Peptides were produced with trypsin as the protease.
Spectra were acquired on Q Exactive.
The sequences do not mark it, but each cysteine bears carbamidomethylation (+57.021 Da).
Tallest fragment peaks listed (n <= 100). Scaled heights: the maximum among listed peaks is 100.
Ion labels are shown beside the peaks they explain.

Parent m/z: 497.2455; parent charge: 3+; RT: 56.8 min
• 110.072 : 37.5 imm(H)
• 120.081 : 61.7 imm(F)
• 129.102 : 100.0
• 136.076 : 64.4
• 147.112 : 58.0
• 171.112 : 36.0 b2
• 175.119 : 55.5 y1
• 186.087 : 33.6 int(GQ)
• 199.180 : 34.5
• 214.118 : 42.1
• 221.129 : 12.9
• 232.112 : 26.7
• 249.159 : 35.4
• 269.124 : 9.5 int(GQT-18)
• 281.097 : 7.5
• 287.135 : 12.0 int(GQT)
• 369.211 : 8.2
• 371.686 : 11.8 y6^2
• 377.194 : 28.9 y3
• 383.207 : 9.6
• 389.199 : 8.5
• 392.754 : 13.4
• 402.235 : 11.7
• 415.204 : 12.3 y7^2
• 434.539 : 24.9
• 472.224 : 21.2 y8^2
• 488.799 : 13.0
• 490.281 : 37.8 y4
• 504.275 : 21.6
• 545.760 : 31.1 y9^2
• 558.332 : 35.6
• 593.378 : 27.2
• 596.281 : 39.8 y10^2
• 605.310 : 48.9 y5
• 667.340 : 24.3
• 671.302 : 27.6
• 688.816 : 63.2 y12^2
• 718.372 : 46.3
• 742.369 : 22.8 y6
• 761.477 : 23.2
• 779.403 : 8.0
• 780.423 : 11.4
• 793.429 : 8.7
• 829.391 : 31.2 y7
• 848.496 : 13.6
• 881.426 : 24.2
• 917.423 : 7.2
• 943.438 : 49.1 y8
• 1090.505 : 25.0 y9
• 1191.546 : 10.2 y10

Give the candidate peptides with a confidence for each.
IGQTFNSHDIAMR - 99%

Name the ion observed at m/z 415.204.
The peak at m/z 415.204 is the ion y7^2, which here means the last 7 residues (SHDIAMR), charge 2+.

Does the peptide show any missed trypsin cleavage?
It has none.